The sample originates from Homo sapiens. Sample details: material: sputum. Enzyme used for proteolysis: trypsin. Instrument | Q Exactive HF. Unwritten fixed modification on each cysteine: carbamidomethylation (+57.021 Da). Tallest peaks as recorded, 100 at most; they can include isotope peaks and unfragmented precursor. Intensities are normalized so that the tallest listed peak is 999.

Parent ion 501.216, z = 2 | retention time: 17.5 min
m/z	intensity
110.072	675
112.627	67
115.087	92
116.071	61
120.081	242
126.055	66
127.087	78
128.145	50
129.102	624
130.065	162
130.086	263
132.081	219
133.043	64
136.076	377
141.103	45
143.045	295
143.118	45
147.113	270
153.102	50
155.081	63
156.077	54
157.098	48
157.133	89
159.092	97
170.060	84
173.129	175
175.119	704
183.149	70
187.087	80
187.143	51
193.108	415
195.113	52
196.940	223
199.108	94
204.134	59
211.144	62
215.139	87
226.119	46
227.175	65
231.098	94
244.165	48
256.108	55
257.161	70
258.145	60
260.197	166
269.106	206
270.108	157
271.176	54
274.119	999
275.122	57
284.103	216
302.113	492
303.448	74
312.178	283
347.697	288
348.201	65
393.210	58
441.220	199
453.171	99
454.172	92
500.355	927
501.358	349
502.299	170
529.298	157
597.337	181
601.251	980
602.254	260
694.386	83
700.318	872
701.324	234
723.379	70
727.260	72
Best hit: DWVCEHR
Estimated probability: 0.98
Modified residues: only the fixed ones
Molecular formula: C42H60N14O13S
Measured neutral mass: 1000.417 Da
Cleavage: one end was not made by the enzyme
Order not shown by the fragments: D1-W2
Interpreted peaks:
175.119 y1
312.178 y2
441.220 y3
601.251 y4
700.318 y5
302.113 b2
284.103 b2-H2O
274.119 a2
110.072 imm H
133.043 imm C(cam)
159.092 imm W
275.122 a2 iso1
602.254 y4 iso1
701.324 y5 iso1